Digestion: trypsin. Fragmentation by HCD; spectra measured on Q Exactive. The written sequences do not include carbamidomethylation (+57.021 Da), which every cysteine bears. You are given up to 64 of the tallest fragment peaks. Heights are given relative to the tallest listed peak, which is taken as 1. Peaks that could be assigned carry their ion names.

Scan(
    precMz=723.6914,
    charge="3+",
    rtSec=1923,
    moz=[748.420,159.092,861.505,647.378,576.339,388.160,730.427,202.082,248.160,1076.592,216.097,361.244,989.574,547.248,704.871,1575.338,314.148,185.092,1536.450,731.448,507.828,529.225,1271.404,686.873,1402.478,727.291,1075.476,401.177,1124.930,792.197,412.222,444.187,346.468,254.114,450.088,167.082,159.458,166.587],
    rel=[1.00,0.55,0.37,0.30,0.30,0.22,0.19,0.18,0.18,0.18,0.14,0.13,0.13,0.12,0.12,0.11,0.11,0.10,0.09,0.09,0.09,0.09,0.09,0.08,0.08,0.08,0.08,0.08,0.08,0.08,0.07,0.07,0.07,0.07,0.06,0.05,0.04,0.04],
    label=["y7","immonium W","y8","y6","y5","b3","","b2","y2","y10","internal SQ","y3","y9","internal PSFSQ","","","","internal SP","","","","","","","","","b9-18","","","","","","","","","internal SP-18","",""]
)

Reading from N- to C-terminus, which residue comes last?
K, lysine.

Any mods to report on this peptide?
The answer is no.

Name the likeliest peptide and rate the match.
SNWWTSPSFSQLTASQLTK (confident, 99%)